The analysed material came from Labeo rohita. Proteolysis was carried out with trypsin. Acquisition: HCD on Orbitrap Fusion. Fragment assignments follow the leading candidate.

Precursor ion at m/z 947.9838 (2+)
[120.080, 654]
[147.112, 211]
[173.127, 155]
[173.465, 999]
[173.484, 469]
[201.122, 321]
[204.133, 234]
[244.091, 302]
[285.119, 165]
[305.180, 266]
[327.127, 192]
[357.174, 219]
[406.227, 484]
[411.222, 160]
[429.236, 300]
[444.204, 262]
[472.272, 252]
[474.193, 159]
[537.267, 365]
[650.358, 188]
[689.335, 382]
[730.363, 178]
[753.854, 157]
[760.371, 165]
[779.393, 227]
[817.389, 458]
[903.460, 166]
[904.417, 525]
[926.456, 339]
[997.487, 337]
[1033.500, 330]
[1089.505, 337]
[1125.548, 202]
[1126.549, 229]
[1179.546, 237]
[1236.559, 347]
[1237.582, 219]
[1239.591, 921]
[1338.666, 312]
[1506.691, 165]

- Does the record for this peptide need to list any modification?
  Nope.

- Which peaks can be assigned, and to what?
  120.080: F immonium; 147.112: y1; 173.127: a2; 201.122: b2; 204.133: y2; 244.091: int(DQ); 305.180: y3; 357.174: int(LDQ); 406.227: y4; 411.222: b4-H2O; 429.236: b4; 444.204: int(SLDQ); 537.267: y5; 650.358: y6; 779.393: y7; 926.456: y8; 997.487: y9; 1125.548: y10; 1126.549: y10 isotope; 1239.591: y11; 1338.666: y12

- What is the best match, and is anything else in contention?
    LSLDQVNQAFELMTTGK [very high]

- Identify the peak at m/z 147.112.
  m/z: 147.112 | Ion: y1 | Description: the last residue (K), charge 1+